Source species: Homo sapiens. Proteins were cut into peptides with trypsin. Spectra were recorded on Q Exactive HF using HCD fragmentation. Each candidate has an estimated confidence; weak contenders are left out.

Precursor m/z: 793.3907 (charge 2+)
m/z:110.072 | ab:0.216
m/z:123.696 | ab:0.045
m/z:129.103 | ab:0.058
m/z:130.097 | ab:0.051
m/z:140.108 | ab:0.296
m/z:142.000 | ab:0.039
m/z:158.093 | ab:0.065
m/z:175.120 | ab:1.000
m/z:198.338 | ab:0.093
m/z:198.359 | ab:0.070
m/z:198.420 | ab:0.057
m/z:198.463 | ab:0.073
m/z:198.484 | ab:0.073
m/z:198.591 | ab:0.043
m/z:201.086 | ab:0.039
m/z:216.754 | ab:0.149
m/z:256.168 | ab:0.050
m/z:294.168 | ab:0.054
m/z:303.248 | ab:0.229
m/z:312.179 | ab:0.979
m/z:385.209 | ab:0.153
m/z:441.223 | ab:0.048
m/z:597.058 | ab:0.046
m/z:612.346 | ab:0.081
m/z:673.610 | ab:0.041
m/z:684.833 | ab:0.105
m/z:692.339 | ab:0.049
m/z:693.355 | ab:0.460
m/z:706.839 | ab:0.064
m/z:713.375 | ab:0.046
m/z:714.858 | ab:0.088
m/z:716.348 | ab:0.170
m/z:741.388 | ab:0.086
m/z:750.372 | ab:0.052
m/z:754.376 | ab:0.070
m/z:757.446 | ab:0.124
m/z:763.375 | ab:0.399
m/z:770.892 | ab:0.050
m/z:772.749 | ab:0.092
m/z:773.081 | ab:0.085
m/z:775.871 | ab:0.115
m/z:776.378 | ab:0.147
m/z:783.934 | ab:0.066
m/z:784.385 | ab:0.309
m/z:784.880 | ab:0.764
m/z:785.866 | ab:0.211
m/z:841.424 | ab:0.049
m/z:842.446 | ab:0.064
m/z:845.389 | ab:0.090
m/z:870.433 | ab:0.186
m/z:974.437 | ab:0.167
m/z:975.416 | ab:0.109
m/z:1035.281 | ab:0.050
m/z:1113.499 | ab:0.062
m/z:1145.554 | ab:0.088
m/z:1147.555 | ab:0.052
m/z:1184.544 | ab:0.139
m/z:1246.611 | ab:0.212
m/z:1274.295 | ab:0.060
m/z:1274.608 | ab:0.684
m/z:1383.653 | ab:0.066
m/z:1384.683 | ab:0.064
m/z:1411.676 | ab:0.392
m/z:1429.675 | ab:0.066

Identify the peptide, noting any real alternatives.
AEK(prop)AREEFQEHR
Est. probability: 0.90

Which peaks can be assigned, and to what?
110.072 = H immonium; 158.093 = y1-NH3; 175.120 = y1; 201.086 = b2; 256.168 = K(prop)A internal; 294.168 = y2-H2O; 312.179 = y2; 385.209 = b3; 441.223 = y3; 612.346 = b5; 684.833 = y10-NH3^2+; 693.355 = y10^2+; 716.348 = y5; 741.388 = b6; 784.385 = precursor-H2O^2+; 784.880 = precursor-NH3^2+; 845.389 = y6; 870.433 = b7; 974.437 = y7; 1113.499 = y8-NH3; 1145.554 = b9; 1184.544 = y9-NH3; 1246.611 = a10; 1274.608 = b10; 1411.676 = b11